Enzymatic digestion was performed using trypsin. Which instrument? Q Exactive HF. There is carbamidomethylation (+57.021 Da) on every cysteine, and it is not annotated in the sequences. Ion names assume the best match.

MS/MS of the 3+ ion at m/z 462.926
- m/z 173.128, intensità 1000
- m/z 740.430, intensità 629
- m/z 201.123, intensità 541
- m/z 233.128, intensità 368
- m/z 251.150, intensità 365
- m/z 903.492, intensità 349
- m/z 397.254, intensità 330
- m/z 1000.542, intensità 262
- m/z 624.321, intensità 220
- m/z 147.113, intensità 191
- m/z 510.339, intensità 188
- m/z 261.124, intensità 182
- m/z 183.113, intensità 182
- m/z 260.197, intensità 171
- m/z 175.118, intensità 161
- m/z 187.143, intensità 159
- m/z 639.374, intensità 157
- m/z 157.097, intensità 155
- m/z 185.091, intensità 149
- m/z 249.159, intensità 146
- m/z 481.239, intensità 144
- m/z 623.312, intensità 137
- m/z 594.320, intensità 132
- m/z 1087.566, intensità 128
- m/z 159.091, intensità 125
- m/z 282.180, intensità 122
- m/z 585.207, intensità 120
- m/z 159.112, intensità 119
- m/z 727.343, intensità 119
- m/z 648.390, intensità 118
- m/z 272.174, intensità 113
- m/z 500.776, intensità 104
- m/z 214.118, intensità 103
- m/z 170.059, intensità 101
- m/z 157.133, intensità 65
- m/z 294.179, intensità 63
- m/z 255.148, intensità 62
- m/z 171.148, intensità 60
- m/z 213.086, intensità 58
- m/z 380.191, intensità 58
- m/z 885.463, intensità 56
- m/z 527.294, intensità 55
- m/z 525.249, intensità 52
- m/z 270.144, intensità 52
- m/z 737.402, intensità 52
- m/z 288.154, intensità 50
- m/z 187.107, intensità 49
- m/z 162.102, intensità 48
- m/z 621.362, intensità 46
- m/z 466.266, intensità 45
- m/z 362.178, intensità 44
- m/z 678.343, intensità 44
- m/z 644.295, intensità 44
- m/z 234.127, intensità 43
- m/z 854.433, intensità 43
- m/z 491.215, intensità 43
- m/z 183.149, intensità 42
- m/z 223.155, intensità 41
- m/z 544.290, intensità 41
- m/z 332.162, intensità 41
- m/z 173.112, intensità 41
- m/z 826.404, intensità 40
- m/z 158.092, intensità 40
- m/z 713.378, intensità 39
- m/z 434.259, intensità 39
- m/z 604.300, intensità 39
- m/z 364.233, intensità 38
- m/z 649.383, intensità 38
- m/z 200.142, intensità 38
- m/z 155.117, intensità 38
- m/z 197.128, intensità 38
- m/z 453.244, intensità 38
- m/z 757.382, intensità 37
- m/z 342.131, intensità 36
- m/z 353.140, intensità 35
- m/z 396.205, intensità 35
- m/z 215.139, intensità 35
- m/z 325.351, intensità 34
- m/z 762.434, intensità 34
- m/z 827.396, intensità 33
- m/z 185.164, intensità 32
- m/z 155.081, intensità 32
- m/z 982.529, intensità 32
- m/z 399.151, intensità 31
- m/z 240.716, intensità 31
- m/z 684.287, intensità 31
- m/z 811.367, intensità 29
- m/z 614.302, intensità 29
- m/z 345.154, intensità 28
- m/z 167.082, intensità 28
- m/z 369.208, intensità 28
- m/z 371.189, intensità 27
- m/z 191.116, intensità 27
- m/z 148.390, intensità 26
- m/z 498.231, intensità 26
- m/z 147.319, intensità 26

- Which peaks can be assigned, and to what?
  y1+ +K = 147.113; y2+ +L = 260.197; y3+ +H = 397.254; y4+ +I = 510.339; y6+ +TE = 740.430; y7+ +Y = 903.492; y8+ +P = 1000.542; y8++ = 500.776; y9+ +S = 1087.566; y9++ = 544.290; b2+ +VT = 201.123; y8-H2O+ = 982.529; b2-H2O+ = 183.113; b3-H2O+ = 282.180; b4-H2O+ = 369.208; b5-H2O+ = 466.266; a2+ = 173.128; int SP-CO = 157.097; int VS-CO = 159.112; int SP-H2O = 167.082; int SP = 185.091; int VS = 187.107; int IH-CO = 223.155; int PY-CO = 233.128; int IH = 251.150; int PY = 261.124; int TVS-H2O = 270.144; int TVS = 288.154; int IHL = 364.233; int EIH = 380.191; int TEIH = 481.239; int PYTE = 491.215; int PYTEI = 604.300

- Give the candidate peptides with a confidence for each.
    VTVSPYTEIHLK | 99%

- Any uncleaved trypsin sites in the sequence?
  It has none.

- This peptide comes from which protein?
  N-myc-interactor (NMI, Q13287), residues 233 to 244.

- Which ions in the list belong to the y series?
  y1, y2, y3, y4, y6, y7, y8 and y9.